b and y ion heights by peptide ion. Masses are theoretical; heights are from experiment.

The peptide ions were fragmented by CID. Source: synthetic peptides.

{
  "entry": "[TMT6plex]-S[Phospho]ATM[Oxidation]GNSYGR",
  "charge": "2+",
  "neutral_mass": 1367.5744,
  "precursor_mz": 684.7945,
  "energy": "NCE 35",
  "m_z": [395.204, 397.169, 482.236, 596.279, 653.300, 800.336, 901.383, 972.420, 974.385],
  "intensity": [10, 30, 20, 30, 999, 10, 10, 30, 10],
  "label": ["y(3)", "b(1)", "y(4)", "y(5)", "y(6)", "y(7)", "y(8)", "y(9)", "b(7)"]
}

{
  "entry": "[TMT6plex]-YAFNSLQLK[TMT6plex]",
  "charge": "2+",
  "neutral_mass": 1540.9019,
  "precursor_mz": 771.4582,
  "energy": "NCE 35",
  "m_z": [365.755, 376.276, 393.234, 464.271, 489.360, 611.339, 617.418, 725.382, 730.502, 812.414, 817.534, 925.498, 931.577, 1053.557, 1078.646, 1149.683, 1166.641],
  "intensity": [15, 701, 447, 462, 418, 403, 492, 999, 373, 313, 492, 358, 552, 522, 701, 626, 462],
  "label": ["y(4)^2+", "y(1)", "b(1)", "b(2)", "y(2)", "b(3)", "y(3)", "b(4)", "y(4)", "b(5)", "y(5)", "b(6)", "y(6)", "b(7)", "y(7)", "y(8)", "b(8)"]
}

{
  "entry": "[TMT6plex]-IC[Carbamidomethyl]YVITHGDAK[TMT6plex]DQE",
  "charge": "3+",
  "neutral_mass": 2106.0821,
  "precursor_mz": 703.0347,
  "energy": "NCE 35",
  "m_z": [343.254, 496.248, 503.285, 558.807, 587.318, 615.302, 644.831, 666.348, 671.844, 721.378, 748.404, 765.417, 802.910, 819.441, 858.979, 878.501, 882.925, 916.492, 934.468, 979.548, 980.522, 991.489, 1116.607, 1128.548, 1229.596],
  "intensity": [130, 37, 92, 185, 185, 999, 907, 259, 204, 37, 370, 370, 37, 259, 37, 407, 74, 296, 204, 444, 204, 703, 18, 111, 74],
  "label": ["b(1)", "y(7)^2+", "b(2)", "b(7)^2+", "b(8)^2+", "y(9)^2+", "b(9)^2+", "b(3)", "y(10)^2+", "y(11)^2+", "y(4)", "b(4)", "y(12)^2+", "y(5)", "b(11)^2+", "b(5)", "y(13)^2+", "b(12)^2+", "y(6)", "b(6)", "b(13)^2+", "y(7)", "b(7)", "y(8)", "y(9)"]
}

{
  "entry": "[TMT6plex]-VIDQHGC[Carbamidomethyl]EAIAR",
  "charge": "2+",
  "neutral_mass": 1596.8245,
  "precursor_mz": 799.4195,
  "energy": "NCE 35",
  "m_z": [246.156, 329.239, 359.240, 388.690, 430.277, 440.248, 442.323, 457.219, 520.263, 557.350, 559.320, 578.762, 584.785, 620.303, 635.304, 676.845, 685.408, 712.364, 719.350, 776.372, 822.467, 879.489, 913.431, 1039.519, 1041.489, 1156.516, 1168.562, 1239.599, 1269.600, 1352.683, 1423.720],
  "intensity": [10, 190, 20, 20, 110, 30, 110, 20, 20, 999, 20, 20, 60, 290, 60, 110, 140, 90, 160, 290, 70, 50, 190, 20, 719, 170, 90, 60, 240, 50, 110],
  "label": ["y(2)", "b(1)", "y(3)", "y(7)^2+", "y(4)", "b(6)^2+", "b(2)", "y(8)^2+", "b(7)^2+", "b(3)", "y(5)", "y(10)^2+", "b(8)^2+", "b(9)^2+", "y(11)^2+", "b(10)^2+", "b(4)", "b(11)^2+", "y(6)", "y(7)", "b(5)", "b(6)", "y(8)", "b(7)", "y(9)", "y(10)", "b(8)", "b(9)", "y(11)", "b(10)", "b(11)"]
}

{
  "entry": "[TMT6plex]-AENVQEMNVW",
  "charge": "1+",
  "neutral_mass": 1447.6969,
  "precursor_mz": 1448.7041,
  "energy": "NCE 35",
  "m_z": [430.250, 544.293, 643.361, 771.420, 806.350, 900.462, 1031.503, 1145.546, 1244.614],
  "intensity": [10, 60, 90, 140, 20, 260, 220, 559, 999],
  "label": ["b(2)", "b(3)", "b(4)", "b(5)", "y(6)", "b(6)", "b(7)", "b(8)", "b(9)"]
}

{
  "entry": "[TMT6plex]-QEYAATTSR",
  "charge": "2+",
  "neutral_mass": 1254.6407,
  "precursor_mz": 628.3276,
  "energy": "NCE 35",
  "m_z": [262.151, 268.145, 358.229, 363.199, 385.196, 449.717, 464.246, 487.271, 535.283, 606.321, 650.335, 721.372, 769.384, 792.409, 893.457, 898.427, 994.504, 1081.536],
  "intensity": [60, 20, 420, 30, 20, 30, 80, 599, 110, 999, 270, 370, 689, 559, 290, 589, 160, 220],
  "label": ["y(2)", "y(5)^2+", "b(1)", "y(3)", "y(7)^2+", "y(8)^2+", "y(4)", "b(2)", "y(5)", "y(6)", "b(3)", "b(4)", "y(7)", "b(5)", "b(6)", "y(8)", "b(7)", "b(8)"]
}

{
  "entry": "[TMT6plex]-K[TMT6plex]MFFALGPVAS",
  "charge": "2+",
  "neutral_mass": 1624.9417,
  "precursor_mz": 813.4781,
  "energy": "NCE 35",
  "m_z": [373.208, 430.230, 542.325, 543.314, 587.428, 598.867, 627.378, 675.904, 718.469, 725.438, 761.419, 865.537, 1012.605, 1083.643, 1196.727, 1253.748],
  "intensity": [40, 40, 200, 20, 20, 320, 490, 90, 20, 999, 919, 30, 80, 190, 250, 210],
  "label": ["y(4)", "y(5)", "b(5)^2+", "y(6)", "b(1)", "b(6)^2+", "b(7)^2+", "b(8)^2+", "b(2)", "b(9)^2+", "y(8)", "b(3)", "b(4)", "b(5)", "b(6)", "b(7)"]
}

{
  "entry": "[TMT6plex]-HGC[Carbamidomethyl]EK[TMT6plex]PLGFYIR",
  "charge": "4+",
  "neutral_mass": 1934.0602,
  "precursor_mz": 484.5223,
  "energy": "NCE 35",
  "m_z": [184.118, 288.203, 292.644, 357.166, 367.229, 389.883, 424.251, 427.578, 433.250, 446.585, 451.266, 495.608, 535.794, 584.281, 598.335, 611.879, 640.863, 655.356, 669.374, 676.400, 742.908, 768.440, 865.493],
  "intensity": [10, 10, 50, 999, 50, 210, 20, 170, 230, 80, 50, 20, 729, 10, 40, 80, 20, 260, 30, 60, 10, 50, 160],
  "label": ["b(1)^2+", "y(2)", "b(3)^2+", "b(4)^2+", "b(1)", "b(6)^3+", "b(2)", "b(7)^3+", "y(7)^2+", "b(8)^3+", "y(3)", "b(9)^3+", "b(5)^2+", "b(3)", "y(4)", "y(8)^2+", "b(7)^2+", "y(5)", "b(8)^2+", "y(9)^2+", "b(9)^2+", "y(6)", "y(7)"]
}

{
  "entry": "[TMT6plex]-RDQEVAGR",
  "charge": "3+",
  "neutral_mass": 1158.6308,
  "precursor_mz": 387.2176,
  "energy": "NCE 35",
  "m_z": [116.574, 152.092, 175.119, 193.639, 201.627, 232.140, 251.153, 266.148, 303.178, 315.182, 330.177, 379.703, 402.246, 429.238, 464.756, 493.267, 501.298, 531.289, 629.357, 659.347, 774.374],
  "intensity": [27, 13, 189, 162, 27, 162, 999, 27, 851, 122, 54, 419, 594, 149, 526, 648, 189, 216, 13, 283, 27],
  "label": ["y(2)^2+", "y(3)^2+", "y(1)", "b(1)^2+", "y(4)^2+", "y(2)", "b(2)^2+", "y(5)^2+", "y(3)", "b(3)^2+", "y(6)^2+", "b(4)^2+", "y(4)", "b(5)^2+", "b(6)^2+", "b(7)^2+", "b(2)", "y(5)", "b(3)", "y(6)", "y(7)"]
}

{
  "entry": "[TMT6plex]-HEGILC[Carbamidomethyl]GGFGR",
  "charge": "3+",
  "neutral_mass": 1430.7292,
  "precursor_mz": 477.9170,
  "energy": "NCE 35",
  "m_z": [175.119, 218.619, 232.140, 248.639, 277.150, 327.145, 333.692, 367.229, 379.209, 383.687, 390.234, 436.230, 440.229, 470.250, 493.252, 496.272, 498.760, 527.271, 533.261, 553.293, 600.805, 629.316, 653.282, 666.377, 766.366, 779.461],
  "intensity": [10, 10, 40, 30, 150, 410, 659, 80, 50, 360, 519, 170, 30, 130, 929, 40, 120, 70, 30, 220, 40, 30, 999, 739, 260, 290],
  "label": ["y(1)", "y(4)^2+", "y(2)", "b(2)^2+", "b(3)^2+", "y(6)^2+", "b(4)^2+", "b(1)", "y(3)", "y(7)^2+", "b(5)^2+", "y(4)", "y(8)^2+", "b(6)^2+", "y(5)", "b(2)", "b(7)^2+", "b(8)^2+", "y(10)^2+", "b(3)", "b(9)^2+", "b(10)^2+", "y(6)", "b(4)", "y(7)", "b(5)"]
}

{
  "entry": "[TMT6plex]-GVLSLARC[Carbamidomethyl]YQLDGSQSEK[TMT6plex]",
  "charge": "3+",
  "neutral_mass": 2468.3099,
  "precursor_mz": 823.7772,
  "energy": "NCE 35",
  "m_z": [287.192, 376.276, 386.260, 463.803, 499.344, 505.318, 543.818, 546.790, 586.376, 592.350, 625.350, 689.379, 699.460, 720.409, 745.921, 770.497, 772.367, 803.435, 807.441, 831.945, 864.462, 875.461, 885.936, 926.598, 939.491, 942.478, 979.489, 983.007, 985.994, 1042.536, 1047.528, 1092.070, 1092.573, 1220.632, 1377.751, 1490.835, 1605.862],
  "intensity": [20, 80, 40, 30, 40, 30, 10, 10, 40, 70, 20, 110, 40, 30, 60, 50, 20, 999, 40, 10, 460, 40, 10, 10, 30, 10, 70, 20, 60, 70, 110, 20, 50, 30, 10, 30, 20],
  "label": ["b(1)", "y(1)", "b(2)", "b(7)^2+", "b(3)", "y(2)", "b(8)^2+", "y(8)^2+", "b(4)", "y(3)", "b(9)^2+", "b(10)^2+", "b(5)", "y(4)", "b(11)^2+", "b(6)", "y(11)^2+", "b(12)^2+", "y(5)", "b(13)^2+", "y(6)", "b(14)^2+", "y(13)^2+", "b(7)", "b(15)^2+", "y(14)^2+", "y(7)", "b(16)^2+", "y(15)^2+", "y(16)^2+", "b(17)^2+", "y(17)^2+", "y(8)", "y(9)", "b(10)", "b(11)", "b(12)"]
}